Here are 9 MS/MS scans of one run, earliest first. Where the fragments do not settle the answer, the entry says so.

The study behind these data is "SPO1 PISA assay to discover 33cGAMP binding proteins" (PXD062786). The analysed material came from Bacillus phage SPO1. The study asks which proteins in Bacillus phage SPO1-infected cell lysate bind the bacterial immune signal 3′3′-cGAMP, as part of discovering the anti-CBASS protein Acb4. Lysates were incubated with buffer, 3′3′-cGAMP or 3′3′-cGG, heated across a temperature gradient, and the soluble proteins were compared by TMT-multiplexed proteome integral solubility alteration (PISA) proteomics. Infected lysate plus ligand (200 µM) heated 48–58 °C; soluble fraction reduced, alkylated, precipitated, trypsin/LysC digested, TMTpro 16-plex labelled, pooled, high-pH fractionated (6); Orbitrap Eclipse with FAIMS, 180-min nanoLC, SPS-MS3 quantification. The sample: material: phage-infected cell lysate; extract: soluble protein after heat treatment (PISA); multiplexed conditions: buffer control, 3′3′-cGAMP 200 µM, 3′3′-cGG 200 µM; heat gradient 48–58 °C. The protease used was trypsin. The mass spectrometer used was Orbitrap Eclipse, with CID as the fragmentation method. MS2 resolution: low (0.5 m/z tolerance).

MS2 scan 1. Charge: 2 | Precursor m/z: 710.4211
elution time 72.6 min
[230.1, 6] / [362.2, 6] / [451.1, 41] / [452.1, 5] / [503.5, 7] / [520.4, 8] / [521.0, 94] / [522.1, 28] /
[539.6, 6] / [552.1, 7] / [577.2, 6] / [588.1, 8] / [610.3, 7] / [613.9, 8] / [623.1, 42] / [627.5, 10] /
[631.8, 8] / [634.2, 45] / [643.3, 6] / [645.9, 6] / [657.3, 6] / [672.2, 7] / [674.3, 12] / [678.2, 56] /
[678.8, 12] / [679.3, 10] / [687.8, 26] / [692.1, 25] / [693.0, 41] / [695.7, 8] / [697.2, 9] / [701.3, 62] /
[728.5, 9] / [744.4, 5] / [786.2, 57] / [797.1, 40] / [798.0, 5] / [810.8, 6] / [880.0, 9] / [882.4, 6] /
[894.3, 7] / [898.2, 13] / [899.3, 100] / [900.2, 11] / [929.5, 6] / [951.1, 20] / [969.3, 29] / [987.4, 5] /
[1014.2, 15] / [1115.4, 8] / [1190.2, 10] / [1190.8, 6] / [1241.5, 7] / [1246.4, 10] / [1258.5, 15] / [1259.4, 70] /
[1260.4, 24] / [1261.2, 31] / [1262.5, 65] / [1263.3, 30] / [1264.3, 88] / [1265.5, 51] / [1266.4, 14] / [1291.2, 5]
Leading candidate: [TMTpro]-TDIYTAK[TMTpro]
Estimated confidence: confident
Other possibilities: -
Peak annotations: y1 (451.1), y1+i (452.1), b2 (521.0), y3 (623.1), b3 (634.2), precursor-H2O(2+) (701.3), y4 (786.2), b4 (797.1), b4+i (798.0), b5-H2O (880.0), y5-NH3 (882.4), b5 (898.2), y5 (899.3), y5+i (900.2), b6 (969.3), y6 (1014.2)

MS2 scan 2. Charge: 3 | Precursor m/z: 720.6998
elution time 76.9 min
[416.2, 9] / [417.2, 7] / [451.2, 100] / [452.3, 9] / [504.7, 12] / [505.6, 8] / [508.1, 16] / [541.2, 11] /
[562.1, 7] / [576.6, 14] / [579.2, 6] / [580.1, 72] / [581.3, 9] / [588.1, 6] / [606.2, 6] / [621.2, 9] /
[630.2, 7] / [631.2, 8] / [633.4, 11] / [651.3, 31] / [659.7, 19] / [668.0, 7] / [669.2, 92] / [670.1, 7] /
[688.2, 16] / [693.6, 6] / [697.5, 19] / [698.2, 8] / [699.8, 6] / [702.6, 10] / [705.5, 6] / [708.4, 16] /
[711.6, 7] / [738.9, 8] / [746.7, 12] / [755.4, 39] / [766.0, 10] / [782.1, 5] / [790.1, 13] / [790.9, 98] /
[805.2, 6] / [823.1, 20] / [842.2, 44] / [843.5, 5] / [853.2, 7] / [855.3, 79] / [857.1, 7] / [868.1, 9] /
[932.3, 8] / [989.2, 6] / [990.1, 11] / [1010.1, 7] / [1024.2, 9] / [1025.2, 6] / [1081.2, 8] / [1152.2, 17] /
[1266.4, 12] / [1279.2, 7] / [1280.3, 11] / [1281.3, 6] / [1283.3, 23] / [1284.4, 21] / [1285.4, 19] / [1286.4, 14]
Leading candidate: [TMTpro]-NM[Oxidation]FEPAAANAGDAEK[TMTpro]
Estimated confidence: confident
Other possibilities: -
Peak annotations: y1 (451.2), y1+i (452.3), y7(2+) (504.7), b7(2+) (541.2), b8(2+) (576.6), y2 (580.1), y2+i (581.3), y3 (651.3), y11(2+) (659.7), b10(2+) (669.2), b11(2+) (698.2), b12(2+) (755.4), b13(2+) (790.9), y5-H2O (805.2), y5 (823.1), b4 (842.2), b14(2+) (855.3), b7 (1081.2), b8 (1152.2), b9 (1266.4)

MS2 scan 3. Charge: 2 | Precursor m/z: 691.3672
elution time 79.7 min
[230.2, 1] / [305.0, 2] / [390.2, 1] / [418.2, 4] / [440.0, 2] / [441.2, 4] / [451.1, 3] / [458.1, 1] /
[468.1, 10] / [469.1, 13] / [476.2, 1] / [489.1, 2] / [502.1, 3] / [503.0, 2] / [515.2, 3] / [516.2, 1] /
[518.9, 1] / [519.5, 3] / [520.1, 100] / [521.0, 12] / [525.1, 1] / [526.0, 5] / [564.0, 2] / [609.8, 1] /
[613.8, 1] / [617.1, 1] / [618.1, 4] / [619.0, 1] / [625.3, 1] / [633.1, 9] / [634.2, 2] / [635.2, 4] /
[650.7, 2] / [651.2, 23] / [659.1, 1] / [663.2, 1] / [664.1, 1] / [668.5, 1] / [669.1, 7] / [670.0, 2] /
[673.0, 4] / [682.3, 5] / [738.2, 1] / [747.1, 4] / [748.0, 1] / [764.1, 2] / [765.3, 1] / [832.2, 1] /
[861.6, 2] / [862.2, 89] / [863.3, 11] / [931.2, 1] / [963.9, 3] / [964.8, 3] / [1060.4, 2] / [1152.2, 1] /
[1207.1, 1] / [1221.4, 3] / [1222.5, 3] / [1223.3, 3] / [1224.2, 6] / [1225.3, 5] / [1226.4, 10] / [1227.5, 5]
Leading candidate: [TMTpro]-LAEEDPTFR
Estimated confidence: confident
Other possibilities: -
Peak annotations: y2-NH3 (305.0), b1 (418.2), b2 (489.1), y4-H2O (502.1), y4 (520.1), y4+i (521.0), y5 (635.2), precursor-H2O(2+) (682.3), y6 (764.1), b5 (862.2), b5+i (863.3), b7 (1060.4)

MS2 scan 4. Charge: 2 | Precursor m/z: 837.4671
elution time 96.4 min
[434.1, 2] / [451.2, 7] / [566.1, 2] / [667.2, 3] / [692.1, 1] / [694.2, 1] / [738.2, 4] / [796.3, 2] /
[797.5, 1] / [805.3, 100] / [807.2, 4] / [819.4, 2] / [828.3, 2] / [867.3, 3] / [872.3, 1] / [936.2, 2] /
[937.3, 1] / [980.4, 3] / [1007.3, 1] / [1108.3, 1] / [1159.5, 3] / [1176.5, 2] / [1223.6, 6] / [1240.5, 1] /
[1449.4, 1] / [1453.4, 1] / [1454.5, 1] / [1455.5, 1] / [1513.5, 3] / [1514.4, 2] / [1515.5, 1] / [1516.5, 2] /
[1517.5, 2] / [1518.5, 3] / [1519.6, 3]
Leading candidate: [TMTpro]-EM[Oxidation]ILEATDK[TMTpro]
Estimated confidence: confident
Other possibilities: -
Peak annotations: y1 (451.2), y2 (566.1), y3 (667.2), b3 (694.2), y4 (738.2), b4 (807.2), y5 (867.3), b5 (936.2), b5+i (937.3), y6 (980.4)

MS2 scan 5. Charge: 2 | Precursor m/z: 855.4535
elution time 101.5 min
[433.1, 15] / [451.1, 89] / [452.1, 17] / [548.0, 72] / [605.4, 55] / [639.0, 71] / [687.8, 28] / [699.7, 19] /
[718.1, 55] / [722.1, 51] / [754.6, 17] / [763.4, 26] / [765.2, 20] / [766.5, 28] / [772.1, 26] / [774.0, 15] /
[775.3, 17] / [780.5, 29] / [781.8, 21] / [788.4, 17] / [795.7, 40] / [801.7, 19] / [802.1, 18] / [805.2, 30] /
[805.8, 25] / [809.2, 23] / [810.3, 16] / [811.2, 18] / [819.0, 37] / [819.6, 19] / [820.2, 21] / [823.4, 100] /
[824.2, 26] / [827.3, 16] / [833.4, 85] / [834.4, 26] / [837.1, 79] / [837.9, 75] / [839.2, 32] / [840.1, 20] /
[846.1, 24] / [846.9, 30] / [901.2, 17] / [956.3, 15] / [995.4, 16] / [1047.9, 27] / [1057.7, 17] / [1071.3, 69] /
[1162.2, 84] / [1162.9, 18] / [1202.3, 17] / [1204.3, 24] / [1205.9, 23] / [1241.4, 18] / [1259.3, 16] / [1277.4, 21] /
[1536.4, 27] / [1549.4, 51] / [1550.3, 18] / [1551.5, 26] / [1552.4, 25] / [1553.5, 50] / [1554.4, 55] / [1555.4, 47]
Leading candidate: [TMTpro]-QDGGFFDTSK[TMTpro]
Estimated confidence: confident
Other possibilities: -
Peak annotations: b1 or y1-H2O (433.1), y1 (451.1), y1+i (452.1), b2 (548.0), y3 or y9(2+) (639.0), b5 (809.2), b5+i (810.3), precursor-H2O(2+) (846.1), y5 (901.2), b6 (956.3), b7 (1071.3), y8 (1162.2), b9-H2O (1241.4), b9 (1259.3), y9 (1277.4)

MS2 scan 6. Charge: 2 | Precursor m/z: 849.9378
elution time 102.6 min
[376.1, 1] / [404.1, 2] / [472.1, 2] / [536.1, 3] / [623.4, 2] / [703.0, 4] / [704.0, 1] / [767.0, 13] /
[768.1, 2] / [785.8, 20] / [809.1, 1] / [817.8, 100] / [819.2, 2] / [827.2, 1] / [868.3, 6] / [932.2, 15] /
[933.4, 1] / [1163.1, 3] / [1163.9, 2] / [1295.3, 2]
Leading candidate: [TMTpro]-VM[Oxidation]TDPIADM[Oxidation]LTR
Estimated confidence: probable
Other possibilities: -
Peak annotations: a1 (376.1), b1 (404.1), y4 (536.1), b4 (767.0), b4+i (768.1), y8 (932.2), y8+i (933.4), b8 (1163.1), b8+i (1163.9)

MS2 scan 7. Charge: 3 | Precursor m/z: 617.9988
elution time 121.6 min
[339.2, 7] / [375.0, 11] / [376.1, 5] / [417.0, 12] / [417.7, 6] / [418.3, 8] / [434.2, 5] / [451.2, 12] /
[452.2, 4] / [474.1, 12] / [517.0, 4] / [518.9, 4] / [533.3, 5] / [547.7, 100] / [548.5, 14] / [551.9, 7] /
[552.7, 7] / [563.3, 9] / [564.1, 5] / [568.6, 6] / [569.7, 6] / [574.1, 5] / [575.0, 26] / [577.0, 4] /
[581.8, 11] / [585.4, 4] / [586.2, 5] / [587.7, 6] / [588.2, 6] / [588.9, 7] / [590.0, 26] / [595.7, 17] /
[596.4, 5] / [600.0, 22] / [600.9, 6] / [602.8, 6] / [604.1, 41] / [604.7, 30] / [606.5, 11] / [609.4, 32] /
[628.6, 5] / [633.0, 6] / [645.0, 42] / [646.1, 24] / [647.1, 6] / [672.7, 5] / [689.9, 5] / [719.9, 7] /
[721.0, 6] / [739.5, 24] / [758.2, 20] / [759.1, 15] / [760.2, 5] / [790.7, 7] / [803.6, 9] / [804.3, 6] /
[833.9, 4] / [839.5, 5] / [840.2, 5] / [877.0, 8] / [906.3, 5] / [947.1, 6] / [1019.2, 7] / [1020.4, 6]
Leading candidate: [TMTpro]-ETANINFIGNVEAR
Estimated confidence: probable
Other possibilities: -
Peak annotations: y3 (375.0), b5(2+) (417.0), y4 (474.1), b7(2+) (547.7), b8(2+) (604.1), y6 (645.0), b11(2+) (739.5), y7 (758.2), b12(2+) (803.6)

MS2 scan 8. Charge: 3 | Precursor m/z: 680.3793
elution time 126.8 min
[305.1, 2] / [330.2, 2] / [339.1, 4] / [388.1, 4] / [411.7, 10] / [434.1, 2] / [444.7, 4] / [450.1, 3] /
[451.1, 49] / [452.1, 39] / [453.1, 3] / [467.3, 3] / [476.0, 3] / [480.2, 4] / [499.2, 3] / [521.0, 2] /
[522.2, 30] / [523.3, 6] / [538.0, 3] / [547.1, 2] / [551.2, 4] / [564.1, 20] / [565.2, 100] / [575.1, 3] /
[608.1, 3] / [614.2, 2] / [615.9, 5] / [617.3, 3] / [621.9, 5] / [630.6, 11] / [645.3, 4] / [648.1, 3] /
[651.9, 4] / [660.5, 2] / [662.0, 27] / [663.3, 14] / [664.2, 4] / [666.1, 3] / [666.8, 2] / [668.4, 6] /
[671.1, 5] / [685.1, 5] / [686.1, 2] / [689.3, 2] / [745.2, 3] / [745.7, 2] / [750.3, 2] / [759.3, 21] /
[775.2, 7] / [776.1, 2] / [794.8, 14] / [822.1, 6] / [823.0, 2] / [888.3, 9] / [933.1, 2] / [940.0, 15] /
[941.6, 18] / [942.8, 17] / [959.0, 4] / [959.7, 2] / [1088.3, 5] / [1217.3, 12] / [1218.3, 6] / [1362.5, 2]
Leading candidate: [TMTpro]-EIDILAEEHYAK[TMTpro]
Estimated confidence: confident
Other possibilities: -
Peak annotations: y4(2+) (411.7), y1 (451.1), y5(2+) (476.0), b6(2+) (480.2), y2 (522.2), y2+i (523.3), b2 (547.1), b3 (662.0), y3 (685.1), y3+i (686.1), y9(2+) (689.3), b10(2+) (759.3), b4 (775.2), b4+i (776.1), b11(2+) (794.8), y4 (822.1), y4+i (823.0), b5 (888.3), b7 (1088.3), b8 (1217.3), b8+i (1218.3)

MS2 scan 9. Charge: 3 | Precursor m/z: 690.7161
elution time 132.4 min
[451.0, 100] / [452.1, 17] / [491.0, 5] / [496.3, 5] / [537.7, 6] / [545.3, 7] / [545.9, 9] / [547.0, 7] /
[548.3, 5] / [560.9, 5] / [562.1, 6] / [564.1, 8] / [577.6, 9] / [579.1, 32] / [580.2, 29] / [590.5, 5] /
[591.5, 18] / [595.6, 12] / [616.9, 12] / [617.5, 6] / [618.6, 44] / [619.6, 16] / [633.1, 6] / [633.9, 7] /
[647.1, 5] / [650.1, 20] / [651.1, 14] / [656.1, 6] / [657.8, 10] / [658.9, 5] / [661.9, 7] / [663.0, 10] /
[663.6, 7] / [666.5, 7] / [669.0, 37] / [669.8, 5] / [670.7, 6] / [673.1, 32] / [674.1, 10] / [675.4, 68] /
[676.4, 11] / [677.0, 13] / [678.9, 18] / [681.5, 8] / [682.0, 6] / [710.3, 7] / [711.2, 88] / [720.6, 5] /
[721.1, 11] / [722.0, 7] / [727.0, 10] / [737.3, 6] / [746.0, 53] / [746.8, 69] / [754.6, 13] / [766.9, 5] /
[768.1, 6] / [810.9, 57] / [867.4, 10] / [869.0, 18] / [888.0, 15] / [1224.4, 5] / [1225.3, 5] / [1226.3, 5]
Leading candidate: [TMTpro]-DVNLDEVM[Oxidation]IAAQK[TMTpro]
Estimated confidence: likely
Other possibilities: -
Peak annotations: y1 (451.0), y1+i (452.1), y2-NH3 (562.1), y2 (579.1), b8(2+) (618.6), y3 (650.1), y9(2+) (663.0), b9(2+) (675.4), b10(2+) (711.2), y4 (721.1), b11(2+) (746.8)